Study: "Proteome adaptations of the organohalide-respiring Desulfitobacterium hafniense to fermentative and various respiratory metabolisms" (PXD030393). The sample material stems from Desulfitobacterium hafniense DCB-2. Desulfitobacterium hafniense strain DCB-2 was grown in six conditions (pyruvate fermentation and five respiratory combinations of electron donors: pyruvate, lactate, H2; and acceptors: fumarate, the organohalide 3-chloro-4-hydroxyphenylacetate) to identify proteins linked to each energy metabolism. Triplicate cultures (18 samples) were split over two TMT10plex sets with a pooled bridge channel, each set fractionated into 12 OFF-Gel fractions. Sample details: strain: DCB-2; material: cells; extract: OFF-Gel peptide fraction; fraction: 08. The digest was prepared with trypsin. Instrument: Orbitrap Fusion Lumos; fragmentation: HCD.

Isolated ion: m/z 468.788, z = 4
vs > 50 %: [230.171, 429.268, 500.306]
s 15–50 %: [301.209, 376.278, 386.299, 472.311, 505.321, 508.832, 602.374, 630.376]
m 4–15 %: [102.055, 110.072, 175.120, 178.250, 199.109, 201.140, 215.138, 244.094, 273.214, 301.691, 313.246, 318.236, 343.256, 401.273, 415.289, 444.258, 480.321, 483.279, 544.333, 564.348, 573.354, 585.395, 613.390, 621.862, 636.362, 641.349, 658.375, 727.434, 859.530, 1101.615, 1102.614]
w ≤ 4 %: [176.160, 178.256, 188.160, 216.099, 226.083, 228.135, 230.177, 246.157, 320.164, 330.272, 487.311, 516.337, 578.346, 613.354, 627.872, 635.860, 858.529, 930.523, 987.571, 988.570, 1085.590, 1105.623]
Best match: [+229.1629]-AQALNEGK[+229.1629]PEK[+229.1629] - firm, 99%
Mods: a TMT 6/10/11-plex tag on the N-terminus, a TMT 6/10/11-plex tag on K8 and a TMT 6/10/11-plex tag on K11
Molecular formula: C74[13C]12H145N18[15N]3O24
Theoretical neutral mass: 1871.1085 Da
Matched intensity: 79%
Bonds covered: 10 of 10
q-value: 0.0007
From protein: Elongation factor Ts (tsf, B8FRG4)
Measured neutral mass: 1871.123 Da
Ions assigned: imm E at 102.055; int. NE-CO at 216.099; int. NE-H2O at 226.083; int. LN at 228.135; cleaved tag at 230.171; int. NE at 244.094; a1 at 273.214; b1 at 301.209; y3 2+ at 301.691; y1 at 376.278; a2 at 401.273; int. GK[+229.1629] at 415.289; b2 at 429.268; a3 at 472.311; y4 2+ at 480.321; b3-NH3 at 483.279; y2-H2O at 487.311; b3 at 500.306; y2 at 505.321; y5 2+ at 508.832; int. EGK[+229.1629] at 544.333; y6-H2O 2+ at 564.348; y6 2+ at 573.354; a4 at 585.395; y3 at 602.374; b4 at 613.390; y7-NH3 2+ at 621.862; y7 2+ at 630.376; int. NEGK[+229.1629] at 658.375; b5 at 727.434